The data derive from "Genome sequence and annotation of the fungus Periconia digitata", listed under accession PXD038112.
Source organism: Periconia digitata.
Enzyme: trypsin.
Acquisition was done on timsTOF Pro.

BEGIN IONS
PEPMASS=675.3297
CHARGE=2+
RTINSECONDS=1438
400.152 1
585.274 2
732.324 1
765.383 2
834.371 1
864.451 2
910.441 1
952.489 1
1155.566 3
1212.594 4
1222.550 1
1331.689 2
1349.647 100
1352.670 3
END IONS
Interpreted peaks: 765.383 (y7), 864.451 (y8), 1155.566 (y11), 1212.594 (y12), 585.274 (b6), 1349.647 (parent)
Call: HGGFSVFTGVGER
Estimated confidence: 90%
Mods: none | Calculated monoisotopic mass: 1348.6524 Da | Matched intensity: 90% | Protein match: ATP synthase subunit beta (PDIGIT_LOCUS4140, A0A9W4U8R2) | Taxon: Periconia digitata | Observed mass: 1348.645 Da | Peptide ends: one end was not made by the enzyme